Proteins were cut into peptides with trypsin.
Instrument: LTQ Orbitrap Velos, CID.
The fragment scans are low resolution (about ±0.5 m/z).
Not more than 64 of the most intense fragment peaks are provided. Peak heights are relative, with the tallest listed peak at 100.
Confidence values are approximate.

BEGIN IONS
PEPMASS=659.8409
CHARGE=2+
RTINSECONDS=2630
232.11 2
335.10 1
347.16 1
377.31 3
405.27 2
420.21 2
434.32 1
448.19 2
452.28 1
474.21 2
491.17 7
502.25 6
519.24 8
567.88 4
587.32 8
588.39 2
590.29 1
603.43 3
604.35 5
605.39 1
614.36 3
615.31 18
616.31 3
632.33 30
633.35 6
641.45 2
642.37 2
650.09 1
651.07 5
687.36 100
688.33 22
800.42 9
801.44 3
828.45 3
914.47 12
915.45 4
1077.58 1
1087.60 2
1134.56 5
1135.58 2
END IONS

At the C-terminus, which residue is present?
That is arginine (R).

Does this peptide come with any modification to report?
Negative.

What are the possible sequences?
IAGYNIPVGSDGR (99%)

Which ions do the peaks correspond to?
y_2	232.11
y_3	347.16
a_4	377.31
y_5-NH3	474.21
y_5	491.17
b_5-NH3	502.25
b_5	519.24
y_11^2	567.88
y_12^2	603.43
a_6	604.35
b_6-H2O	614.36
b_6-NH3	615.31
b_6-NH3+i	616.31
b_6	632.33
b_6+i	633.35
precursor-H2O^2	651.07
y_7	687.36
y_7+i	688.33
y_8	800.42
y_8+i	801.44
b_8	828.45
y_9	914.47
y_9+i	915.45
b_11	1087.60
y_11	1134.56
y_11+i	1135.58

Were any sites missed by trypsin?
It has none.

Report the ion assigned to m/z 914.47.
Ion y_9 is the peak at m/z 914.47: the last 9 residues (NIPVGSDGR), charge 1+.